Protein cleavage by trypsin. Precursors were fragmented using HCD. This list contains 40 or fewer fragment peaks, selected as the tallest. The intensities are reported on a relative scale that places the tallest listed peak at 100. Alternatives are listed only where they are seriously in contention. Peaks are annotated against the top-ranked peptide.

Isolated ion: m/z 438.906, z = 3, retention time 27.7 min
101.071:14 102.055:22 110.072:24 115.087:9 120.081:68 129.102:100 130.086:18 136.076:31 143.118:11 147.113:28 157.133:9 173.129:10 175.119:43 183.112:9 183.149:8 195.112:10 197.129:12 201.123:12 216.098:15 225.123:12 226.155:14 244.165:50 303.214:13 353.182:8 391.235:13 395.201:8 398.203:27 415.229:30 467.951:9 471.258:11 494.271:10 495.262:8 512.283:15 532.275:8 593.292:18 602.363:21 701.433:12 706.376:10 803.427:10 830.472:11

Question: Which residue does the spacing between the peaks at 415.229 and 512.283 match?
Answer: The two peaks differ by 97.054; this matches proline (P), residue mass 97.053.

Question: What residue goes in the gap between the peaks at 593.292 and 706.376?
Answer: The separation is 113.084, consistent with leucine or isoleucine (L/I) at residue mass 113.084.

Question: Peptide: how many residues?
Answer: It has 12 residues.

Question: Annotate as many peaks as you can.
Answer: 147.113 -> y(1)+ | 244.165 -> y(2)+ | 391.235 -> y(3)+ | 593.292 -> y(5)+ | 706.376 -> y(6)+ | 803.427 -> y(7)+ | 415.229 -> b(4)+ | 512.283 -> b(5)+ | 129.102 -> y(1)-H2O+ | 130.086 -> y(1)-NH3+ | 226.155 -> y(2)-H2O+ | 183.112 -> b(2)-NH3+ | 398.203 -> b(4)-NH3+ | 494.271 -> b(5)-H2O+ | 173.129 -> int LS-CO | 195.112 -> int PP | 201.123 -> int LS | 216.098 -> int SQ | 101.071 -> Imm-Q | 120.081 -> Imm-F

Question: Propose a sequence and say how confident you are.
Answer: KASQPPLSDFPK 0.99